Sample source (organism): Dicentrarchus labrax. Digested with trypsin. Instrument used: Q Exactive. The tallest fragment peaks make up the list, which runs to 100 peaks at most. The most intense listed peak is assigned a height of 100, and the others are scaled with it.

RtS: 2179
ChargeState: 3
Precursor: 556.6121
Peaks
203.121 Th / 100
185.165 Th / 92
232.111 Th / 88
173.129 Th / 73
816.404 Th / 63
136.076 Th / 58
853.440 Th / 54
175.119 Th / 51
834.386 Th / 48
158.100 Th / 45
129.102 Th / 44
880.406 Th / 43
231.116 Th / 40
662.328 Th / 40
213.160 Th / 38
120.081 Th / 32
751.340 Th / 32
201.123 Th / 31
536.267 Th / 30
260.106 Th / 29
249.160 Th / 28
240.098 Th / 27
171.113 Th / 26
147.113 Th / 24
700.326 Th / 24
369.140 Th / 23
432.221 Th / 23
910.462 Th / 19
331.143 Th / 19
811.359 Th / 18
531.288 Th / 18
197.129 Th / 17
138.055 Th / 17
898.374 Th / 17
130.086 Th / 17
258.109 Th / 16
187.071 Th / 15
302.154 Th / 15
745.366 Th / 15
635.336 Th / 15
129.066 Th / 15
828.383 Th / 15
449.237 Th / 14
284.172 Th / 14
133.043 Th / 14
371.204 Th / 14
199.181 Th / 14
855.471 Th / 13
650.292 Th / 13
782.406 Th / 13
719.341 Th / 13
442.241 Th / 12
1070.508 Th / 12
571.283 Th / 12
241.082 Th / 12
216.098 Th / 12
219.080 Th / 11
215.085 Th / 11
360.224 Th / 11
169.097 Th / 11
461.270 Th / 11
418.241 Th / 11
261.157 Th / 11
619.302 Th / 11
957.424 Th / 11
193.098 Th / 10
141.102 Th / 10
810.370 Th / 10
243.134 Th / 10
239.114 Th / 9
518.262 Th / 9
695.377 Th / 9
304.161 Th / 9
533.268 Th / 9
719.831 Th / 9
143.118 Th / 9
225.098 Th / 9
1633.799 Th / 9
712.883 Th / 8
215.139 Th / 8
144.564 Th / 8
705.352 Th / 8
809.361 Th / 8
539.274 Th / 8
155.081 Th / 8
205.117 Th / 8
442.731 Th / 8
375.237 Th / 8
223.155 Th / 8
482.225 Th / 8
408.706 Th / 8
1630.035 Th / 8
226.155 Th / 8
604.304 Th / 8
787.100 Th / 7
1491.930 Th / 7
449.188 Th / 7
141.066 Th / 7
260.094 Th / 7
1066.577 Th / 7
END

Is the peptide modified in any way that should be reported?
Nope.

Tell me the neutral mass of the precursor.
Evaluating 3 × (m/z − 1.00728) gives 1666.814 Da.

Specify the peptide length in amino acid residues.
Peptide length = 14 residues.

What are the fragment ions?
147.113: y1
284.172: y2
371.204: y3
442.241: y4
571.283: y5
700.326: y6
828.383: y7
957.424: y8
1070.508: y9
213.160: b2
129.102: y1-H2O
130.086: y1-NH3
810.370: y7-H2O
811.359: y7-NH3
719.341: y12-H2O++
719.831: y12-NH3++
185.165: a2

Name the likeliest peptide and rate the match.
VLQQELEQEEASHK
Est. probability: 99%

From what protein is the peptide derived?
Rho-associated protein kinase (rock2a, A0A8C4I9M4), residues 679 to 692.

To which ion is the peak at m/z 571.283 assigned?
Assignment for m/z 571.283: y5, i.e. the last 5 residues (EASHK), charge 1+.

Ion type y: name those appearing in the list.
y1, y2, y3, y4, y5, y6, y7, y8 and y9.